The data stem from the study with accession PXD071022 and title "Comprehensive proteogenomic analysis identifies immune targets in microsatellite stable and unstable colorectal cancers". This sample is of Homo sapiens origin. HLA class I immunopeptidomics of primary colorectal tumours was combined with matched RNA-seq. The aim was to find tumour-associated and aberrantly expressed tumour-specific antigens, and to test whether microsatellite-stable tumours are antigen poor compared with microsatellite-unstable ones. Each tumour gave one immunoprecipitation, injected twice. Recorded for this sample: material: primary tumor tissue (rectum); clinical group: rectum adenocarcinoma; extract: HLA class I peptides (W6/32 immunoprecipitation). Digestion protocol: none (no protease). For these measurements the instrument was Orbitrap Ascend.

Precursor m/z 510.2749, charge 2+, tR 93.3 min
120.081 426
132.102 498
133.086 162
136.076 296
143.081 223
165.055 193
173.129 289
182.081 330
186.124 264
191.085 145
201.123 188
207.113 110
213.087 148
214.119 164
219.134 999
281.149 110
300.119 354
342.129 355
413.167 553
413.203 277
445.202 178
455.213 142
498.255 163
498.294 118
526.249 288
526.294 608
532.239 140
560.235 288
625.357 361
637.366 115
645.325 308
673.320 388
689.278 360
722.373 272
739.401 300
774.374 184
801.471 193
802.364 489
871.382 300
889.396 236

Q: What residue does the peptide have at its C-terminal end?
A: That is tyrosine (Y).

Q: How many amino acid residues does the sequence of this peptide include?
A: Residue count: 9.

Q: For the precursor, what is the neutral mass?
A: Mass (neutral) 1018.535 Da, computed as (m/z − 1.00728) × 2.

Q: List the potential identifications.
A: PSDLLVNVY
Certainty: 99%
Could also be: none in contention

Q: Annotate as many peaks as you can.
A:
  182.081 y(1)+
  281.149 y(2)+
  300.119 b(3)+
  413.203 b(4)+
  625.357 b(6)+
  739.401 b(7)+
  722.373 b(7)-NH3+
  136.076 immonium Y
Further peaks fit a co-eluting peptide: LPDEAFESL (2+), giving y(1)+ 132.102, y(2)+ 219.134, b(4)+ 455.213, b(5)+ 526.249, b(6)+ 673.320, b(7)+ 802.364, b(8)+ 889.396